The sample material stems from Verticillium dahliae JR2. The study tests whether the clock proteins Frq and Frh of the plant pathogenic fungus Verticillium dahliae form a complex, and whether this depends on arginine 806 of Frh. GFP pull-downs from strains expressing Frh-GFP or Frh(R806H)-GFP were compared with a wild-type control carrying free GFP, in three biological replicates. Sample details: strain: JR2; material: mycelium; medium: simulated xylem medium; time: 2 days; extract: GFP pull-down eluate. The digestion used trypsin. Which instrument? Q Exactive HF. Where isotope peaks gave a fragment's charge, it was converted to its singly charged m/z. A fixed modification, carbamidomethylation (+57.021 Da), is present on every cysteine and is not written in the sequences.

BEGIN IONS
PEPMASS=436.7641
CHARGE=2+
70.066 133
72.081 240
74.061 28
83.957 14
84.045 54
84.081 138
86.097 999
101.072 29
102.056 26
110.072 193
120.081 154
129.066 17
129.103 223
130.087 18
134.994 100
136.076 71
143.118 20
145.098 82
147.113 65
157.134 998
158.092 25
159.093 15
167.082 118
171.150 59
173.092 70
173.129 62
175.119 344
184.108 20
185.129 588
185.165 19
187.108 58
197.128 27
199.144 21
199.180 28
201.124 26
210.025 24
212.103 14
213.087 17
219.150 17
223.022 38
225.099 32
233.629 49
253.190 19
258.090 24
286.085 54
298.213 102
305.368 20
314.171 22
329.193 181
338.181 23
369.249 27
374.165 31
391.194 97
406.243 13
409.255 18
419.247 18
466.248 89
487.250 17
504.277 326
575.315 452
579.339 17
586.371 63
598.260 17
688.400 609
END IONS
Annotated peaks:
74.06 Imm-T
86.10 Imm-L/I
157.13 a2
158.09 y1-NH3
175.12 y1
185.13 b2
298.21 b3
369.25 b4
374.17 y3-NH3
391.19 y3
487.25 y4-NH3
504.28 y4
575.32 y5
688.40 y6
Shortlist:
1) AILALTDR (confidence 0.98)
Calculated monoisotopic mass: 871.5127 Da
Mass error: +1.1 ppm
Bond coverage: 5 of 7
Species: Verticillium dahliae